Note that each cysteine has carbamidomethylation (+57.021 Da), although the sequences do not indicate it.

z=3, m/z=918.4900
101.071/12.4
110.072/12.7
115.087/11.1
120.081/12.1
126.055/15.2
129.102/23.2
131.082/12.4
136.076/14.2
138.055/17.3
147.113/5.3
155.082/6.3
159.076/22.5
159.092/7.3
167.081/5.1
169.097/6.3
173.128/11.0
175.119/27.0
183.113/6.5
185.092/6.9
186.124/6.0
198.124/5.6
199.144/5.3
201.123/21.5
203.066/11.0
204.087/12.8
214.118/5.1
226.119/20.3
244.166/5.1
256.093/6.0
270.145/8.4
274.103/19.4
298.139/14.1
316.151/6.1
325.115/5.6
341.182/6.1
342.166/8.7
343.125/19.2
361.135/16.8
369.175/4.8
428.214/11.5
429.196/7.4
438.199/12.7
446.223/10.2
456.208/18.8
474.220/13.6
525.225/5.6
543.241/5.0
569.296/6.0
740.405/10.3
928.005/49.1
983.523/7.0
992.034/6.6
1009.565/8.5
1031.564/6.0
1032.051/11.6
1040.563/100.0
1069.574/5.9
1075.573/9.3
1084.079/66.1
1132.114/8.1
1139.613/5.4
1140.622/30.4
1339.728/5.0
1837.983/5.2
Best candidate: SADSLLSPQPSSNLSLSLAQPLRSER, probability 0.90
Modifications: none
Protein: Nesprin-1 (SYNE1, Q8NF91)
Taxon: Homo sapiens
Observed mass: 2752.448 Da
Labelled peaks:
175.119  y1
928.005  y17++
992.034  y18++
1040.563  y19++
1084.079  y20++
1140.622  y21++
159.076  b2
274.103  b3
361.135  b4
474.220  b5
740.405  y6-NH3
1139.613  y10-NH3
1339.728  y12-NH3
1837.983  y17-NH3
983.523  y18-NH3++
1031.564  y19-H2O++
1032.051  y19-NH3++
1075.573  y20-NH3++
1132.114  y21-NH3++
256.093  b3-H2O
343.125  b4-H2O
456.208  b5-H2O
569.296  b6-H2O
131.082  a2
446.223  a5
167.081  int. SP-H2O
173.128  int. SL-CO
183.113  int. SL-H2O
185.092  int. SP
198.124  int. PQ-CO
201.123  int. SL
203.066  int. DS
226.119  int. PQ
298.139  int. DSL-H2O
316.151  int. DSL
101.071  Imm-Q

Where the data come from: The sample was prepared from Homo sapiens. Sample details: material: peripheral blood mononuclear cells; treatment: inflammatory stimulation; extract: nuclear proteins; method: Q Exactive LC-MS/MS. Proteins were digested with trypsin. Fragmentation by HCD.